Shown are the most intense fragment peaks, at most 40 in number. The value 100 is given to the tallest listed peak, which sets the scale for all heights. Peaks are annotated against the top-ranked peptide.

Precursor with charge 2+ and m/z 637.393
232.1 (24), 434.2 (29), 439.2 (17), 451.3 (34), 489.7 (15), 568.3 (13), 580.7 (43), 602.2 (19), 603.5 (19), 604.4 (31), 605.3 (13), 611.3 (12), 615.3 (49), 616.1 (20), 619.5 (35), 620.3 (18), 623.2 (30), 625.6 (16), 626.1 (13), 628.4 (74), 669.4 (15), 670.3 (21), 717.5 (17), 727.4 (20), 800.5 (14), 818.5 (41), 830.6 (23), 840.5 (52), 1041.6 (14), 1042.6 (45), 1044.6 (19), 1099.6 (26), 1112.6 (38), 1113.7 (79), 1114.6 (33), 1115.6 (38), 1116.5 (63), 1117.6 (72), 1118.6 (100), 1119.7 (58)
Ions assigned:
670.3	y6
727.4	y7
840.5	y8
434.2	b1
604.4	b3
717.5	b4
818.5	b5
1099.6	b8
439.2	y4-17
800.5	b5-18
628.4	precursor-18^2
605.3	b3 M+1
Candidate: (+304.21)-ELGLTPLAR
Estimated probability: 0.99
Runners-up: none in contention
PTMs: a TMTpro tag on the N-terminus; Intensity explained: 27%; Cleavages seen: 6 of 8; Protein: 3-ketoacyl-CoA thiolase, Acetyl-CoA acetyltransferase (KY5_3277, A0A291Q9Z2); Taxon: Streptomyces formicae; Measured neutral mass: 1272.771 Da

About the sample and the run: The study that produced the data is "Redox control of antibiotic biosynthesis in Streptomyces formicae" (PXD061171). The sample under study is from Streptomyces formicae. Experimental condition: material: whole-cell biomass; medium: SFM agar; time: 5 days growth. Enzyme used for proteolysis: trypsin. Setup: Orbitrap Eclipse, CID. MS2 resolution: low (0.5 m/z tolerance).